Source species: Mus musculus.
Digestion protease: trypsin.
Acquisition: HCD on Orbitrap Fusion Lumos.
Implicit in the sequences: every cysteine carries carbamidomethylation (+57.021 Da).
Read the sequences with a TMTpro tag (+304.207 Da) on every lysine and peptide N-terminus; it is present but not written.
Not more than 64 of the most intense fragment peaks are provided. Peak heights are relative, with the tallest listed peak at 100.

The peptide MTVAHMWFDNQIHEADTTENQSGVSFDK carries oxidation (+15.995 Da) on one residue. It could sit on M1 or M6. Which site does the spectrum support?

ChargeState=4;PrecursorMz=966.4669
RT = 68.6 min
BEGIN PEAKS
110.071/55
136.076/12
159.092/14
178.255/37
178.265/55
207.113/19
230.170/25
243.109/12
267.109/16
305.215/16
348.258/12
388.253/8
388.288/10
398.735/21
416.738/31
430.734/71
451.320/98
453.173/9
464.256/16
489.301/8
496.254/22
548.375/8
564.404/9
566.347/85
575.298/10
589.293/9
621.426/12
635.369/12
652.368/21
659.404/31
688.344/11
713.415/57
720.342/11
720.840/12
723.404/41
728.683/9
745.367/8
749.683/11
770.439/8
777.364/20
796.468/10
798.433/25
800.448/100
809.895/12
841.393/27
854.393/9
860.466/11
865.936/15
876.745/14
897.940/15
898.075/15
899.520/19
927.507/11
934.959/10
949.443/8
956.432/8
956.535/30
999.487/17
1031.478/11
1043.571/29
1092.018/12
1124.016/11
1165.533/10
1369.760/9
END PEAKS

The modification resides on M1; written in full, M[Oxidation]TVAHMWFDNQIHEADTTENQSGVSFDK. Localization to M1 is in line with b5++ at 430.734, b3 at 652.368 and b4 at 723.404; localization to M6 is not.

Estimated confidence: confident, 99%
Annotated peaks: 110.07 [immonium H]; 159.09 [immonium W]; 243.11 [internal NQ]; 267.11 [internal HE]; 305.22 [cleaved tag]; 430.73 [b5++]; 451.32 [y1]; 453.17 [internal HEAD]; 489.30 [b2-CH4SO]; 496.25 [b6++]; 566.35 [y2]; 589.29 [b7++]; 652.37 [b3]; 659.40 [b4-CH4SO]; 713.42 [y3]; 720.34 [b9++]; 720.84 [b9++ iso1]; 723.40 [b4]; 749.68 [b16+++]; 777.36 [b10++]; 796.47 [b5-CH4SO]; 800.45 [y4]; 841.39 [b11++]; 860.47 [b5]; 897.94 [b12++]; 898.08 [b20+++]; 899.52 [y5]; 927.51 [b6-CH4SO]; 956.54 [y6]; 1043.57 [y7]; 1124.02 [b16++]; 1165.53 [b17-H2O++]